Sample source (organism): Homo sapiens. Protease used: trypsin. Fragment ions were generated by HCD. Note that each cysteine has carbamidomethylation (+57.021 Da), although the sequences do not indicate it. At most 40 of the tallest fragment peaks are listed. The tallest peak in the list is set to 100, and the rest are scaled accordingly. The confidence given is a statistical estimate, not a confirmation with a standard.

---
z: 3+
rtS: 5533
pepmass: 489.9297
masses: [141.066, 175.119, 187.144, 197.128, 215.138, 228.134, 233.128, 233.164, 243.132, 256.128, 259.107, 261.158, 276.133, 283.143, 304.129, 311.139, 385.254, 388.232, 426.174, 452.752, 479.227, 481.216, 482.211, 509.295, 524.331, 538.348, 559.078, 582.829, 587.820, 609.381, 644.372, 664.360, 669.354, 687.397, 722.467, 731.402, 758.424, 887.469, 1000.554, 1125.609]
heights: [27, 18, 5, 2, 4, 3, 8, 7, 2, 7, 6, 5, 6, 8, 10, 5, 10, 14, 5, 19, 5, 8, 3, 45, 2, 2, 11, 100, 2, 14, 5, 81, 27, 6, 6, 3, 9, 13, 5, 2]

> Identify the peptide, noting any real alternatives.
(carb)-PYFLEAYRPIR
Certainty: very high
Could also be: none found

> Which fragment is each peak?
  141.066 b1+
  175.119 y1+
  215.138 int. LE-CO
  233.164 int. FL-CO
  243.132 int. LE
  261.158 int. FL
  276.133 a2+
  283.143 int. YF-CO
  304.129 b2+
  311.139 int. YF
  385.254 y3+
  388.232 y6++
  452.752 y7++
  509.295 y8++
  524.331 y4-NH3+
  582.829 y9++
  664.360 y10++
  687.397 y5-NH3+
  758.424 y6-NH3+
  887.469 y7-NH3+
  1000.554 y8-NH3+

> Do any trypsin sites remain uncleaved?
No.

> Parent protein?
Transitional endoplasmic reticulum ATPase (VCP, P55072), residues 137 to 147.